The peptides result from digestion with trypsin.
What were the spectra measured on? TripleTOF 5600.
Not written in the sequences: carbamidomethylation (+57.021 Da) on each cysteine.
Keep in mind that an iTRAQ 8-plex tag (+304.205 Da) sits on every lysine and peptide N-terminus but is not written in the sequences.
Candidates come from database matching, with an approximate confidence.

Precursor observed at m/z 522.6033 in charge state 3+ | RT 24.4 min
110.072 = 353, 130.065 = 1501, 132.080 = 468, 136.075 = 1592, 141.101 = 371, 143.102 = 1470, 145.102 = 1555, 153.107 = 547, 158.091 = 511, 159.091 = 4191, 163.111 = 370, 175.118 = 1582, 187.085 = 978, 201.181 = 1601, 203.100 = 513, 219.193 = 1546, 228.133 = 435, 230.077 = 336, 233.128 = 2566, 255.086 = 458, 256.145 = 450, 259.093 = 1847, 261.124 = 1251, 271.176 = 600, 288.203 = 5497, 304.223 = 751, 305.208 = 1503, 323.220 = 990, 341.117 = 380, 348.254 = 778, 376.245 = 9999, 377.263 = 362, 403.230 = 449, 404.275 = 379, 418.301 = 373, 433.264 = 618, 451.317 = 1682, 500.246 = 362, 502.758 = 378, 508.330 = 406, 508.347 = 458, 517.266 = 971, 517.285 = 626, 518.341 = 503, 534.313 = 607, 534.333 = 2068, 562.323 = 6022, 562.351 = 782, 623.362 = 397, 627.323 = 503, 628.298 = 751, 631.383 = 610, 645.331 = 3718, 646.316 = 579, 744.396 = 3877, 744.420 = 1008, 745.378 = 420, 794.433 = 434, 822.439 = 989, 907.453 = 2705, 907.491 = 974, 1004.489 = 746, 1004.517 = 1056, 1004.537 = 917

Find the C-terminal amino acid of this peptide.
The residue is arginine (R).

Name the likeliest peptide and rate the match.
AWPYVQNDLR - 0.99

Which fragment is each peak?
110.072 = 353 [unassigned], 130.065 = 1501 [unassigned], 132.080 = 468 [unassigned], 136.075 = 1592 [imm Y], 141.101 = 371 [unassigned], 143.102 = 1470 [unassigned], 145.102 = 1555 [unassigned], 153.107 = 547 [unassigned], 158.091 = 511 [y1-NH3], 159.091 = 4191 [imm W], 163.111 = 370 [unassigned], 175.118 = 1582 [y1], 187.085 = 978 [unassigned], 201.181 = 1601 [unassigned], 203.100 = 513 [unassigned], 219.193 = 1546 [unassigned], 228.133 = 435 [int(VQ)], 230.077 = 336 [int(ND)], 233.128 = 2566 [int(PY-CO)], 255.086 = 458 [unassigned], 256.145 = 450 [unassigned], 259.093 = 1847 [unassigned], 261.124 = 1251 [int(PY)], 271.176 = 600 [y2-NH3], 288.203 = 5497 [y2], 304.223 = 751 [unassigned], 305.208 = 1503 [whole tag], 323.220 = 990 [unassigned], 341.117 = 380 [unassigned], 348.254 = 778 [a1], 376.245 = 9999 [b1], 377.263 = 362 [unassigned], 403.230 = 449 [y3], 404.275 = 379 [unassigned], 418.301 = 373 [unassigned], 433.264 = 618 [unassigned], 451.317 = 1682 [unassigned], 500.246 = 362 [y4-NH3], 502.758 = 378 [y8++], 508.330 = 406 [unassigned], 508.347 = 458 [unassigned], 517.266 = 971 [y4], 517.285 = 626 [unassigned], 518.341 = 503 [unassigned], 534.313 = 607 [unassigned], 534.333 = 2068 [a2], 562.323 = 6022 [b2], 562.351 = 782 [unassigned], 623.362 = 397 [unassigned], 627.323 = 503 [y5-H2O], 628.298 = 751 [y5-NH3], 631.383 = 610 [a3], 645.331 = 3718 [y5], 646.316 = 579 [unassigned], 744.396 = 3877 [y6], 744.420 = 1008 [unassigned], 745.378 = 420 [unassigned], 794.433 = 434 [unassigned], 822.439 = 989 [b4], 907.453 = 2705 [y7], 907.491 = 974 [unassigned], 1004.489 = 746 [unassigned], 1004.517 = 1056 [y8], 1004.537 = 917 [unassigned]

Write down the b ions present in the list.
b1, b2 and b4.

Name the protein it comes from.
16 kDa subunit of oxygen evolving system of photosystem II (Ahy_A02g009518, A0A445EH87), residues 157 to 166 (shared; other genes: 1).

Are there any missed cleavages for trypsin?
Zero missed sites.